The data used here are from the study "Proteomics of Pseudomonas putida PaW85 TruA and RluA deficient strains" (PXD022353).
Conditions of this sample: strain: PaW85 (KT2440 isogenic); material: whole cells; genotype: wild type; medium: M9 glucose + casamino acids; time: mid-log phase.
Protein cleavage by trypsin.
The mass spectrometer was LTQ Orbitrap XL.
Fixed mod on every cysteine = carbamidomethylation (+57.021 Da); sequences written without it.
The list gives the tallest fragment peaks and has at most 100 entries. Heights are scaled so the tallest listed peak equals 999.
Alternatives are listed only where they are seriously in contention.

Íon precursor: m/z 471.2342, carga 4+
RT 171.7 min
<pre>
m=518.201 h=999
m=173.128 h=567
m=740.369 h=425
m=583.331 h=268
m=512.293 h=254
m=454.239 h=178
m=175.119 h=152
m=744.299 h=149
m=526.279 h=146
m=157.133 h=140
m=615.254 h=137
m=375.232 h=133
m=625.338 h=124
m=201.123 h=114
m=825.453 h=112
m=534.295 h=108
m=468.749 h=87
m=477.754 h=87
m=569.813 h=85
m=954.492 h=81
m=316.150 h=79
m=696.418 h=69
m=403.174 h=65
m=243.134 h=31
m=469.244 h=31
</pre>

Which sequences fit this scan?
- RDMDPEALEELAHSIR, probability 99%

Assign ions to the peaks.
int(SI-CO): 173.128
y1: 175.119
int(SI): 201.123
int(LE): 243.134
y3: 375.232
b3: 403.174
y8-H2O^2: 468.749
y8-NH3^2: 469.244
y8^2: 477.754
y4: 512.293
b4: 518.201
y9^2: 534.295
y10^2: 569.813
y5: 583.331
b5: 615.254
y11-H2O^2: 625.338
y6: 696.418
y13^2: 740.369
b6: 744.299
y7: 825.453
y8: 954.492

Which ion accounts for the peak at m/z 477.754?
The peak at m/z 477.754 is the ion y8^2, which here means the last 8 residues (EELAHSIR), charge 2+.